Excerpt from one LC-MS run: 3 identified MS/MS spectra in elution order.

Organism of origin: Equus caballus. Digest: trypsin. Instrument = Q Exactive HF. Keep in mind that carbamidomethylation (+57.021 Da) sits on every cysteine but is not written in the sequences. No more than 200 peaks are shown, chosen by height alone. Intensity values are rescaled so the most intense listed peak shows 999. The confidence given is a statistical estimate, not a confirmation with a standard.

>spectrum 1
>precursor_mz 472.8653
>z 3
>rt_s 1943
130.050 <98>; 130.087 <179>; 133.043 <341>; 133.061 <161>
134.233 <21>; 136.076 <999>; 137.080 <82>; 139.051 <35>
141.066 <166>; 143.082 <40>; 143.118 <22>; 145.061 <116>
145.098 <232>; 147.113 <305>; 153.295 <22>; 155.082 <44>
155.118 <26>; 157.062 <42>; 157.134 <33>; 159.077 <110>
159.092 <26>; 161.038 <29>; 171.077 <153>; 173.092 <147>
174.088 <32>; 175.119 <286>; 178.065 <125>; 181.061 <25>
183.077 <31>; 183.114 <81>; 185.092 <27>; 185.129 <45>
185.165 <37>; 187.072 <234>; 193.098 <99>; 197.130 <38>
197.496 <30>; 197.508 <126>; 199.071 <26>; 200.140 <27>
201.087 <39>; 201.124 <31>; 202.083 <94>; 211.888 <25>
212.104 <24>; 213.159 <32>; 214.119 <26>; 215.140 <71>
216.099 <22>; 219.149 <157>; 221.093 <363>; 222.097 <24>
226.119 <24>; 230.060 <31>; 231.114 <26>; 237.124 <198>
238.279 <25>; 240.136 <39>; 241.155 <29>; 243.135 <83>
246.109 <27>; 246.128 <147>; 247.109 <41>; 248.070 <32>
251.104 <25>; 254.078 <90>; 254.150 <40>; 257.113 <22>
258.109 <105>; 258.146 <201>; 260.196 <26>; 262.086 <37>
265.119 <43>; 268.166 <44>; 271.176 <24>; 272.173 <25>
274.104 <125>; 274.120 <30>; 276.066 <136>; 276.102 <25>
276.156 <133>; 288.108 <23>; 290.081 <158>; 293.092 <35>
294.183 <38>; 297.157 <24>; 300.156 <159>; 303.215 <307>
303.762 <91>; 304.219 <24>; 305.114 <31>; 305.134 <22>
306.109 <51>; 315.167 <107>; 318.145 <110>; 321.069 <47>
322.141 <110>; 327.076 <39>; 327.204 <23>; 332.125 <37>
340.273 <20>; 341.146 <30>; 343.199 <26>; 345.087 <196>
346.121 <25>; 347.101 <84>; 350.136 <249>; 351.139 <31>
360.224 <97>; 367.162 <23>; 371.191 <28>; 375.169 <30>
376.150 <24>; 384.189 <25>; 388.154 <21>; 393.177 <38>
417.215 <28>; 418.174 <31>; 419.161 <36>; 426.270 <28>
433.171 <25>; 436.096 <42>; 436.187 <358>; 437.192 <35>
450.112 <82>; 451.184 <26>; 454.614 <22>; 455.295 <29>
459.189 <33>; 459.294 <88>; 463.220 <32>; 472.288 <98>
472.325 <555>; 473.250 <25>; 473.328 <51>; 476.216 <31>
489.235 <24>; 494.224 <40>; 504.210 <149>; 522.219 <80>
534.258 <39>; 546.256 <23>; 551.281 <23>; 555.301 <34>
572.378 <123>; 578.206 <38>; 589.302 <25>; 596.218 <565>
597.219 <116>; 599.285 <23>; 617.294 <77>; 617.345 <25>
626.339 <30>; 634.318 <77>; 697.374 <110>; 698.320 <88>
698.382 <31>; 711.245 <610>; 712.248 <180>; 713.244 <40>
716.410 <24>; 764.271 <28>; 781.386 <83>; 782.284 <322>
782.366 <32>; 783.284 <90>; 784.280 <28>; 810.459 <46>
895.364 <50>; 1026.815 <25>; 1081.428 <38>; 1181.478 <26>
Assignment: ATYGELADCCEK [0.99]
Chemical formula: C57H89N15O23S2
Protein match: Albumin (ALB, P35747)
Measured neutral mass: 1415.574 Da
Stretches of unproven order: A1-T2
Matched peaks: 136.076 = Imm-Y, 711.245 = y5, 596.218 = y4, 436.187 = y3, 133.043 = Imm-C(cam), 782.284 = y6, 147.113 = y1, 350.136 = int(YGE), 145.098 = a2, 258.146 = y2-H2O, 712.248 = y5 isotope, 130.087 = y1-NH3, 300.156 = int(GEL), 504.210 = b5-H2O, 173.092 = b2, 276.156 = y2, 597.219 = y4 isotope, 322.141 = int(TYG), 318.145 = b3-H2O, 783.284 = y6 isotope, 347.101 = int(ADC), 137.080 = Imm-Y isotope, 450.112 = int(CCE), 522.219 = b5, 617.294 = b6-H2O, 895.364 = y7, 155.082 = b2-H2O, 436.096 = int(DCC), 494.224 = a5, 393.177 = b4, 1081.428 = y9, 578.206 = y4-H2O, 332.125 = int(YGE-H2O), 419.161 = y3-NH3, 437.192 = y3 isotope, 463.220 = int(YGEL), 418.174 = y3-H2O, 351.139 = int(YGE) isotope, 375.169 = b4-H2O, 764.271 = y6-H2O, 371.191 = int(GELA), 451.184 = int(TYGE)

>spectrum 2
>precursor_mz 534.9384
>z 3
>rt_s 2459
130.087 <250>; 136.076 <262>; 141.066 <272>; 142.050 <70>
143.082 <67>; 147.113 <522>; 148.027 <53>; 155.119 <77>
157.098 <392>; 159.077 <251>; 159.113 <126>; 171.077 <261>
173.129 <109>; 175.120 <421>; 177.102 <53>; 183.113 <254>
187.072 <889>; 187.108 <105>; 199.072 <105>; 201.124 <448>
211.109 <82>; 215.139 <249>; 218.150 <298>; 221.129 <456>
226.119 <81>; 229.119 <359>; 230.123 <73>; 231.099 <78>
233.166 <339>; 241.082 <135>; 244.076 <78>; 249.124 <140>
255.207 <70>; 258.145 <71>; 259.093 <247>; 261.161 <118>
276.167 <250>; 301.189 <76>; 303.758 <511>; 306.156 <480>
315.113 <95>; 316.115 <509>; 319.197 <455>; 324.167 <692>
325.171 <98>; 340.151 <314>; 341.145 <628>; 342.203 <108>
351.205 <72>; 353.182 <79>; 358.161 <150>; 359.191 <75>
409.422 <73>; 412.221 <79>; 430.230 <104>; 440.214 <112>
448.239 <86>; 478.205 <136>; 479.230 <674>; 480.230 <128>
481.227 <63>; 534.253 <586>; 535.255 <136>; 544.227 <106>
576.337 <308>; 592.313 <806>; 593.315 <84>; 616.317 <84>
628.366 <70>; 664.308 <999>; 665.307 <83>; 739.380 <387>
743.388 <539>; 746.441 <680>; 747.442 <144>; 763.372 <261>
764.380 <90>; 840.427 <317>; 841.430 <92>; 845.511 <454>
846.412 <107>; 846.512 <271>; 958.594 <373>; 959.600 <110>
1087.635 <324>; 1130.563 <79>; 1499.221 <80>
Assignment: SVHPGADVTFICTAK [0.99]
Chemical formula: C70H111N19O22S
Protein match: Basement membrane-specific heparan sulfate proteoglycan core protein (HSPG2, F7DMY7)
Measured neutral mass: 1601.793 Da
Stretches of unproven order: S1-V2, P4-D7
Matched peaks: 664.308 = b7, 592.313 = y5, 324.167 = b3, 479.230 = y4, 341.145 = int(PGAD), 147.113 = y1, 306.156 = b3-H2O, 319.197 = y3, 201.124 = y2-NH3, 739.380 = y6, 840.427 = y7, 218.150 = y2, 763.372 = b8, 130.087 = y1-NH3, 480.230 = y4 isotope, 159.113 = a2, 440.214 = int(PGADV), 846.412 = b9-H2O, 187.108 = b2, 325.171 = b3 isotope, 841.430 = y7 isotope, 764.380 = b8 isotope, 593.315 = y5 isotope, 665.307 = b7 isotope, 226.119 = int(PGA), 301.189 = y3-H2O

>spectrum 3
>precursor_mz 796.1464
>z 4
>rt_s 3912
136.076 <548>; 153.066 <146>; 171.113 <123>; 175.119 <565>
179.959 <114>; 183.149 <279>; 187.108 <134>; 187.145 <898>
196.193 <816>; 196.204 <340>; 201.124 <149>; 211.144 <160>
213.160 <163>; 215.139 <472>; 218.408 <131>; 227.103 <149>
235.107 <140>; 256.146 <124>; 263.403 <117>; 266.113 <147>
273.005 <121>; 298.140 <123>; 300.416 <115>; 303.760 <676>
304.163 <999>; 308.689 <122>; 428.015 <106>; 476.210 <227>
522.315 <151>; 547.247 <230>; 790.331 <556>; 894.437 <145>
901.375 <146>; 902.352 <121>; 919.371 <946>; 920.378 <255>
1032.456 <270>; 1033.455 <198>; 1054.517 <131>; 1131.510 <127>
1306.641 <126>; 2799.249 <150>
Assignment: TILQM[Oxidation]SLDHHIVTPLTSM[Oxidation]VIENEAGDER [0.90]
Chemical formula: C134H221N37O48S2
Protein match: Inter-alpha-trypsin inhibitor heavy chain 2 (ITIH2, F7DAF6)
Measured neutral mass: 3180.556 Da
Stretches of unproven order: T1-I2, L3-V19, N22-E23, G25-D26
Matched peaks: 304.163 = y2, 919.371 = y8, 187.145 = a2, 175.119 = y1, 790.331 = y7, 215.139 = b2, 183.149 = int(PL-CO), 1032.456 = y9, 920.378 = y8 isotope, 547.247 = y5, 476.210 = y4, 1033.455 = y9 isotope, 213.160 = int(IV), 211.144 = int(PL), 201.124 = int(SL), 901.375 = y8-H2O, 902.352 = y8-NH3